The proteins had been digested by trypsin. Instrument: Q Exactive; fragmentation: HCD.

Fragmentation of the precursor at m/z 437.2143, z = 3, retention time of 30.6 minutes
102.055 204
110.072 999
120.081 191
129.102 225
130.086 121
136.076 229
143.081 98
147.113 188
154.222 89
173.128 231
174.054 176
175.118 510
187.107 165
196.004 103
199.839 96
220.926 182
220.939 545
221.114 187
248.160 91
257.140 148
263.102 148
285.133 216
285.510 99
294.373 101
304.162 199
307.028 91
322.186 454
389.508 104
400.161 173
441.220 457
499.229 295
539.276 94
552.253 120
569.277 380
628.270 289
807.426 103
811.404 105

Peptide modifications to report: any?
The answer is no.

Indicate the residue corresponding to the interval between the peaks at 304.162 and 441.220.
The gap equals 137.058 and corresponds to histidine (H), which has a residue mass of 137.059.

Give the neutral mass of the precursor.
1308.621 Da, found by subtracting 1.00728 from the m/z and multiplying the difference by 3.

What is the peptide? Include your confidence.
{"HFDVELQHER": "99%"}

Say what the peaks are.
y1 175.12, y2 304.16, y3 441.22, y3 2+ 221.11, y4 569.28, y6 811.40, b2 285.13, b3 400.16, b4 499.23, b5 628.27, y4-NH3 552.25, a2 257.14, int FD 263.10, immonium E 102.06, immonium H 110.07, immonium F 120.08

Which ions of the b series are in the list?
b2, b3, b4 and b5.

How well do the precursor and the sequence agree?
The deviation from the calculated m/z of 437.2143 is 0.0 ppm.

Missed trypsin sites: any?
The peptide contains none.